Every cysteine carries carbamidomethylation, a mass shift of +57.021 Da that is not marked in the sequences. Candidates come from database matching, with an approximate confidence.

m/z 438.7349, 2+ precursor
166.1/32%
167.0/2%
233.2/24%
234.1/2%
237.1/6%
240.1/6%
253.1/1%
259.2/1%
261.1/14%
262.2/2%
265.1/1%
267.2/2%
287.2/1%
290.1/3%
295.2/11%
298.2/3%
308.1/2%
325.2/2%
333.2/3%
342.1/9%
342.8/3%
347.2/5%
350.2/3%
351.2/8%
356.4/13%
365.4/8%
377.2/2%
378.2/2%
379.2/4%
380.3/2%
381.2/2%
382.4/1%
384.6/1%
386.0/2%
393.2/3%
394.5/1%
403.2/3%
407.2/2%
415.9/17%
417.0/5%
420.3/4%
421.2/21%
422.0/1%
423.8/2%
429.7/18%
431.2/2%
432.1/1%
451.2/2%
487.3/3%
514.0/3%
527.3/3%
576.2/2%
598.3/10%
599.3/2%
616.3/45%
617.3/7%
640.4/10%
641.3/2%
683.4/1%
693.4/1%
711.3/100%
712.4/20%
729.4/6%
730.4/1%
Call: FLEHLAF
Match confidence: 0.99
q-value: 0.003
Order taken from the database: none
Annotated peaks: y1 +F at 166.1, y2 +A at 237.1, y3 +L at 350.2, y4 +H at 487.3, y5 +E at 616.3, y6 +L at 729.4, b2 +FL at 261.1, b4 +EH at 527.3, b5 +L at 640.4, b6 +A at 711.3, y3-NH3 at 333.2, y5-H2O at 598.3, a2 at 233.2, b6^2 or y6-H2O^2 at 356.4, p-H2O^2 at 429.7, y5-H2O 13C at 599.3, y5 13C at 617.3, b5 13C at 641.3, b6 13C at 712.4, y6 13C at 730.4

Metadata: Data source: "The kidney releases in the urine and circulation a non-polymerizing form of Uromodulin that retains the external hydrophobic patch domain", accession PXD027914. Taxonomy: Homo sapiens. Sample details: method: Orbitrap Fusion Lumos, chymotrypsin digest, CID. The protease used was chymotrypsin. Fragmentation | CID. MS2 resolution: low (0.5 m/z tolerance).